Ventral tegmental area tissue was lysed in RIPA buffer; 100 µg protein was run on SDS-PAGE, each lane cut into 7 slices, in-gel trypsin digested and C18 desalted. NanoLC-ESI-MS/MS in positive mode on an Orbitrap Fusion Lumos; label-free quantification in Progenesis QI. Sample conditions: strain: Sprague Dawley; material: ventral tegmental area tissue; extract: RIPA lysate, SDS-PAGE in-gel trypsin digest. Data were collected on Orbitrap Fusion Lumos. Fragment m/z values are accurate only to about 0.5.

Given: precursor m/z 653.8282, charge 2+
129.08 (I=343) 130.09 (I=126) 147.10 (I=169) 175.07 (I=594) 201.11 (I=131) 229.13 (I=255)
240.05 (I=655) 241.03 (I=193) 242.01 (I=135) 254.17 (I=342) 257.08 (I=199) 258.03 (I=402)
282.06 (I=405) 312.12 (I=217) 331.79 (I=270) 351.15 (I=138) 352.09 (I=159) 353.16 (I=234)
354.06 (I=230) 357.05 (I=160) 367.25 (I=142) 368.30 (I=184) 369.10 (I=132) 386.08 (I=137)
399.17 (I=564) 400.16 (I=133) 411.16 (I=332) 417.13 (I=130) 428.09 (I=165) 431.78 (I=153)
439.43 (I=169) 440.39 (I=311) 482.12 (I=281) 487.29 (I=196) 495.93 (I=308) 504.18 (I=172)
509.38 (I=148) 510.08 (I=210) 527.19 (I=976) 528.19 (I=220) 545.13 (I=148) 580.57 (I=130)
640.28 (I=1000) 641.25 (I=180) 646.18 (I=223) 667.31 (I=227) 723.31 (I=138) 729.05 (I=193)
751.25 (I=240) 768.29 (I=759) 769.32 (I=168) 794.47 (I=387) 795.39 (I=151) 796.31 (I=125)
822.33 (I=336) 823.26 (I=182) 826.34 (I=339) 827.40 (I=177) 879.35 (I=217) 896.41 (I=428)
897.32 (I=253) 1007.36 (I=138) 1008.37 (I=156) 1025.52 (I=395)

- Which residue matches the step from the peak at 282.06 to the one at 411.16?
  The gap comes to 129.10. The residue that fits is glutamate (E), residue mass 129.04.

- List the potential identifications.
  (-nh3)-QAVEQQIQSHR
How sure: 99%

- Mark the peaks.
  y1 at 175.07, y2 at 312.12, y3 at 399.17, y4 at 527.19, y5 at 640.28, y6 at 768.29, y7 at 896.41, y8 at 1025.52, b3 at 282.06, b4 at 411.16, b6 at 667.31, y7-NH3 at 879.35, a3 at 254.17, y3+i at 400.16, y4+i at 528.19, y5+i at 641.25, y6+i at 769.32, y7+i at 897.32

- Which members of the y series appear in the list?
  y1, y2, y3, y4, y5, y6, y7 and y8.

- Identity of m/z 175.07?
  m/z 175.07 is due to y1, that is, the last residue (R), charge 1+.

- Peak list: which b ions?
  b3, b4 and b6.